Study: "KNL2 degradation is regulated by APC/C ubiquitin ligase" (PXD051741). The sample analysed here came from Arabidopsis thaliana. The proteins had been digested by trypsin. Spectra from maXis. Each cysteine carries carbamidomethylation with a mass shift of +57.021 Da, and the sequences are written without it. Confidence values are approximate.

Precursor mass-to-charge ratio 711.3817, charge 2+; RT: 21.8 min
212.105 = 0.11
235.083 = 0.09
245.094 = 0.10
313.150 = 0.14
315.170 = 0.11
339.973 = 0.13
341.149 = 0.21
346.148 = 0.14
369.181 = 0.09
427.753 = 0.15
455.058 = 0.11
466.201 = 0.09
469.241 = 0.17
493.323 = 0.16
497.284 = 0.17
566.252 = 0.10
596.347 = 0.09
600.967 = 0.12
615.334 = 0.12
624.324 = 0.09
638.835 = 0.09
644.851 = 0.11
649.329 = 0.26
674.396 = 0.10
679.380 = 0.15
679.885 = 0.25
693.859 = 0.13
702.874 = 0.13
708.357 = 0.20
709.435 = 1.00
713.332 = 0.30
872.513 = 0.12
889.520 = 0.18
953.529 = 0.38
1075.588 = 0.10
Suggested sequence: GPGEKPM(+15.99)IVVNHK (0.98)
PTMs: oxidation on M7; Theoretical neutral mass: 1420.7497 Da; Precursor error: -0.6 ppm; Matched intensity: 53%; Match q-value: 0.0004; Termini: one end was not made by the enzyme; Order taken from the database: G1-G3, P6-M7, V10-K13
Fragment annotation: y6 at 709.435, y8 at 953.529, b7 at 713.332, b7-CH4SO at 649.329, b4 at 341.149, b5 at 469.241, y4 at 497.284, a4 at 313.150, precursor-NH3²⁺ at 702.874, b3 at 212.105, int GEK at 315.170, int PM(+15.99) at 245.094, y5 at 596.347